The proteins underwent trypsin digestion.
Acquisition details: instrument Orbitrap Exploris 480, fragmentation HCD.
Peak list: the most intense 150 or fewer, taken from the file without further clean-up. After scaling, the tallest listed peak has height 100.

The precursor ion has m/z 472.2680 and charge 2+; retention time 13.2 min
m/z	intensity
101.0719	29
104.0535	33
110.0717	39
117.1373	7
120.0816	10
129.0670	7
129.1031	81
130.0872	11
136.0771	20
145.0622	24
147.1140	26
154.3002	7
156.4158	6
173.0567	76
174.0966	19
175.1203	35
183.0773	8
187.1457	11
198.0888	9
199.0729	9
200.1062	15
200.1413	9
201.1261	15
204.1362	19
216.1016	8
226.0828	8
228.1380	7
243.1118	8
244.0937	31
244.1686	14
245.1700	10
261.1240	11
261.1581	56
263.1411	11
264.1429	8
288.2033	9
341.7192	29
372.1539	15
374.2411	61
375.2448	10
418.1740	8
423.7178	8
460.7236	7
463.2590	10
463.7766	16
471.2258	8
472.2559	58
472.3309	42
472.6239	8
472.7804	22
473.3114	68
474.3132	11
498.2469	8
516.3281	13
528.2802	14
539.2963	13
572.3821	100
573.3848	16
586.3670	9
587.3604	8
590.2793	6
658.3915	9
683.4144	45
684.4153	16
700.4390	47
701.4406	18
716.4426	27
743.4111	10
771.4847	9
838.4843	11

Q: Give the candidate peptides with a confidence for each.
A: DGAQVVLGGK, firm, 99%

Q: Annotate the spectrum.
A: 101.0719 Q immonium, 129.0670 GA internal, 129.1031 y1-18, 130.0872 y1-17, 145.0622 a2, 147.1140 y1, 173.0567 b2, 200.1062 AQ internal, 200.1413 QV-28 internal, 204.1362 y2, 216.1016 a3, 226.0828 b3-18, 228.1380 QV internal, 244.0937 b3, 261.1581 y3, 372.1539 b4, 374.2411 y4, 375.2448 y4 isotope, 463.2590 prec-18^2+, 572.3821 y6, 573.3848 y6 isotope, 683.4144 y7-17, 684.4153 y7-17 isotope, 700.4390 y7, 701.4406 y7 isotope, 771.4847 y8